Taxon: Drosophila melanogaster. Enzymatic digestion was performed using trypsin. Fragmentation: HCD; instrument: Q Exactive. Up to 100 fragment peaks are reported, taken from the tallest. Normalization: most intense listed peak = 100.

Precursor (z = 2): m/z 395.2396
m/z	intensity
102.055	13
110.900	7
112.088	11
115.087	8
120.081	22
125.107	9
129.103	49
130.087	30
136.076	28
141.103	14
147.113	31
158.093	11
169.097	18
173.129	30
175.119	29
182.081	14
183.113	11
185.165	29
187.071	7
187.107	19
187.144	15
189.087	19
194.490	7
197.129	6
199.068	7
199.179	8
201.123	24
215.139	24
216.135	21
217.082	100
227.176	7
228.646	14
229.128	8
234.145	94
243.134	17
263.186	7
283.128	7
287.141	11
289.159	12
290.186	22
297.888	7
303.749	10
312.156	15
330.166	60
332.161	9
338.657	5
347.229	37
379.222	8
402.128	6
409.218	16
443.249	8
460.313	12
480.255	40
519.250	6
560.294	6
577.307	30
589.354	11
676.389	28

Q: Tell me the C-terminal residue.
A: K, lysine.

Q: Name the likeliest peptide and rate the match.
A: LSEIISK
Conf.: confident

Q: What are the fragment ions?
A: {"102.06": "Imm-E", "129.10": "y1-H2O", "130.09": "y1-NH3", "147.11": "y1", "173.13": "a2", "183.11": "b2-H2O", "201.12": "b2", "216.14": "y2-H2O", "234.15": "y2", "312.16": "b3-H2O", "330.17": "b3", "347.23": "y3", "443.25": "b4", "460.31": "y4", "589.35": "y5", "676.39": "y6"}

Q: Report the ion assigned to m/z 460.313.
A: The ion observed at m/z 460.313 is y4. It represents the last 4 residues (IISK), charge 1+.

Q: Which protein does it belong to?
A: Endoribonuclease Dcr-2 (Dcr-2, A1ZAW0), residues 1532 to 1538; it is shared, with other genes numbering 1.

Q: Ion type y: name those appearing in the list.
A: y1, y2, y3, y4, y5 and y6.